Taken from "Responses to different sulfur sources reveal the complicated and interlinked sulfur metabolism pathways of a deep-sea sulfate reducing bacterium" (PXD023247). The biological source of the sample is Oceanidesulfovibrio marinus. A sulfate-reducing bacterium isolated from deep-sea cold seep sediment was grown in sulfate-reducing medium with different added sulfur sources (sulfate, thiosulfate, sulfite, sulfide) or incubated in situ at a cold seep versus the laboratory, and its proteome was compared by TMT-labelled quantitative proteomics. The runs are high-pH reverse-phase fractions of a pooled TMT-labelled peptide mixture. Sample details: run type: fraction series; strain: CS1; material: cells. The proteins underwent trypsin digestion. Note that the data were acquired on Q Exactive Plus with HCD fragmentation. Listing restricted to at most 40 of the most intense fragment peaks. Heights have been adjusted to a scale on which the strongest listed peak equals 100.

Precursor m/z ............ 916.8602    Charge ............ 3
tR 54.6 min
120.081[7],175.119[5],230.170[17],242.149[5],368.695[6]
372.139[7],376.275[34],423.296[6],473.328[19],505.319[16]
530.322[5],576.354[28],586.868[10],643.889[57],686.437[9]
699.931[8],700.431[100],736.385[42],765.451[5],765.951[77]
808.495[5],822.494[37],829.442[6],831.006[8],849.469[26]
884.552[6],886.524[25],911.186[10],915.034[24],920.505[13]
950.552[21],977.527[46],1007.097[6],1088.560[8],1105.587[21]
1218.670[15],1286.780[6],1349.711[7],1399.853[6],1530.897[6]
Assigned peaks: 700.431 = b8^2, 765.951 = b9^2, 643.889 = b7^2, 977.527 = y7, 736.385 = y4, 822.494 = b10^2, 376.275 = y1, 576.354 = y3, 849.469 = y5, 886.524 = b11^2, 915.034 = b12^2, 1105.587 = y8, 950.552 = b13^2, 230.170 = whole tag, 505.319 = y2, 1218.670 = y9, 920.505 = y6, 586.868 = b6^2, 911.186 = p-NH3^3, 1088.560 = y8-NH3, 1349.711 = y10, 368.695 = y4^2, 1399.853 = b8, 1007.097 = b14^2, 1286.780 = b7, 1530.897 = b9, 242.149 = internal-LQ, 530.322 = b5^2
Rank 1: [TMT6plex]-EK[TMT6plex]IETLNLMLQGALC[Carbamidomethyl]AEK[TMT6plex]
P(correct): 98%
Molecular formula: C112[13C]12H213N26[15N]3O35S2; Explained intensity: 88%; Bond coverage: 13 of 17; Protein's organism: Oceanidesulfovibrio marinus; Measured neutral mass: 2747.559 Da